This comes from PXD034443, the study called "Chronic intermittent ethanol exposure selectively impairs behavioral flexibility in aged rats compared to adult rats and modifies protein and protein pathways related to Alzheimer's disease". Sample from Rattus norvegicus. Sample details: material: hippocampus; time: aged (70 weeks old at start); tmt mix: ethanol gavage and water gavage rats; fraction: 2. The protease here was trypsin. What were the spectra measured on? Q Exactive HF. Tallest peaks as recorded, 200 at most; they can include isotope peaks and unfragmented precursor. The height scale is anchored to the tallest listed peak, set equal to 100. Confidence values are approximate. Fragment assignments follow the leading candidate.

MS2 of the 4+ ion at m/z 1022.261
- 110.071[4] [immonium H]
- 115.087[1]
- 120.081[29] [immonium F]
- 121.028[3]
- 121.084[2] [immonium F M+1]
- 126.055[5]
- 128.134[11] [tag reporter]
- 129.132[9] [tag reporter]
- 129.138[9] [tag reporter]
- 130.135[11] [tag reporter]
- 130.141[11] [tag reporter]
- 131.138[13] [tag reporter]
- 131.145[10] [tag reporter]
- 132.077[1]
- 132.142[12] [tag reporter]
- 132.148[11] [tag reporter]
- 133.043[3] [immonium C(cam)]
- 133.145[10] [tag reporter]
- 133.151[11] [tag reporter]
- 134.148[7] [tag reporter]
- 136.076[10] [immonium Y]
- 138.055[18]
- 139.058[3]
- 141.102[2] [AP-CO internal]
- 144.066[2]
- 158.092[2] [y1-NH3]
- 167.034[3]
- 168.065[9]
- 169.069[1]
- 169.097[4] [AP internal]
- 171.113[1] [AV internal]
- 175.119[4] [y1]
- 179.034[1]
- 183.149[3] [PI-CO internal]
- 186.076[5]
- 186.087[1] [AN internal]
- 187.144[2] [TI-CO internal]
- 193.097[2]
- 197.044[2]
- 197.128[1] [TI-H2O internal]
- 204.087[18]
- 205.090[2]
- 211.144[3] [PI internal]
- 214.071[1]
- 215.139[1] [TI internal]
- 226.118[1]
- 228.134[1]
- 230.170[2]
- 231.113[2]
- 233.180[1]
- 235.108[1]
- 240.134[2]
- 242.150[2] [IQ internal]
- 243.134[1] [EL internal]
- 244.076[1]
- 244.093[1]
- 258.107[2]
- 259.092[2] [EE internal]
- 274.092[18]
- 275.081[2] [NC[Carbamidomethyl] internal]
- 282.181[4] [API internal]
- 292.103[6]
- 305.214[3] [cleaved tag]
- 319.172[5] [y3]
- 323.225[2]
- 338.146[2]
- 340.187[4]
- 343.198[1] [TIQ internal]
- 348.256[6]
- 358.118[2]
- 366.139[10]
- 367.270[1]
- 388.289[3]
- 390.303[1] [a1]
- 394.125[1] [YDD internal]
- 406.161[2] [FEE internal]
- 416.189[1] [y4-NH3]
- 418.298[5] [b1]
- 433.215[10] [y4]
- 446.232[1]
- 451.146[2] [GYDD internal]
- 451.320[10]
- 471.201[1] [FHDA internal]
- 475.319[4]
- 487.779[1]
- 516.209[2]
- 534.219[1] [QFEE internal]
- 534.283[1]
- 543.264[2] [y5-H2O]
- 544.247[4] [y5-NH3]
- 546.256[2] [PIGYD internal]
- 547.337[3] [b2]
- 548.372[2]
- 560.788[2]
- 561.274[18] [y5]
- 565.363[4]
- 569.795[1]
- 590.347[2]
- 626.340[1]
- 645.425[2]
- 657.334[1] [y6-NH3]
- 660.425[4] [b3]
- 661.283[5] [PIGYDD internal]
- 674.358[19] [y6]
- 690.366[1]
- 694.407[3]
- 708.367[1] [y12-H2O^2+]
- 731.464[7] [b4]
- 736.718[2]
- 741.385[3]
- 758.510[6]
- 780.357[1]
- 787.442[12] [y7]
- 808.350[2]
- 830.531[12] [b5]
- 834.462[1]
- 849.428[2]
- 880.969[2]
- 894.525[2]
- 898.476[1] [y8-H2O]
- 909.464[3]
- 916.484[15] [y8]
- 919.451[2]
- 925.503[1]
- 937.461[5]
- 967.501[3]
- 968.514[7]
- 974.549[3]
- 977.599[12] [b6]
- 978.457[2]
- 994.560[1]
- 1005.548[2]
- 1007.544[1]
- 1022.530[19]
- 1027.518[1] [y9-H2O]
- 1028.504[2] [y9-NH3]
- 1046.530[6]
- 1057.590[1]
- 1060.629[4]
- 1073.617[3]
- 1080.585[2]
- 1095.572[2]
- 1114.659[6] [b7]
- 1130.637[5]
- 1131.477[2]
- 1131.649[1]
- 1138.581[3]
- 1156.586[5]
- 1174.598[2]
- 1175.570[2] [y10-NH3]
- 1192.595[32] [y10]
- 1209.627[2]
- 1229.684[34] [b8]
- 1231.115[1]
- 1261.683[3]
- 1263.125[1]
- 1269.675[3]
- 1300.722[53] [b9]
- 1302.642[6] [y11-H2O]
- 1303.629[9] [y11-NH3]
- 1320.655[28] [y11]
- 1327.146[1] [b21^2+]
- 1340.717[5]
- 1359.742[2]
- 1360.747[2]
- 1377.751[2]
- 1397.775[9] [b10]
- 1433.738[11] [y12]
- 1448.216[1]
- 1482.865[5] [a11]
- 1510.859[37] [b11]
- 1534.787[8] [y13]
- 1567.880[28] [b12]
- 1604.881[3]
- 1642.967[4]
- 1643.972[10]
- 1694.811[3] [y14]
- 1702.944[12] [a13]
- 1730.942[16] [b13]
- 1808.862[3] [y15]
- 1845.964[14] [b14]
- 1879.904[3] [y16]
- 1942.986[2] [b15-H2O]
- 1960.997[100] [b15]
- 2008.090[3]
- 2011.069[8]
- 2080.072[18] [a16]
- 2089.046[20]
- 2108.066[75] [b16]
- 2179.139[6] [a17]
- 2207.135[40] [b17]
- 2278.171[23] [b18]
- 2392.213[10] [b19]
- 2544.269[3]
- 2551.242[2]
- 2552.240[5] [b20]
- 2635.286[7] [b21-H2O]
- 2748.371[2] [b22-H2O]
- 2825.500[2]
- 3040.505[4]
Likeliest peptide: [TMTpro]-IELAVFHDAPIGYDDFVANC[Carbamidomethyl]TIQFEELLQNGSR - 99%
Modified residues: a TMTpro tag on the N-terminus and carbamidomethylation on C20; Theoretical neutral mass: 4085.0165 Da; Backbone bonds with an ion: 30 of 32; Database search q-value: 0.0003; From protein: Protein kinase C epsilon type (Prkce, P09216); Residues whose order the peaks leave open: F24-E25, G31-S32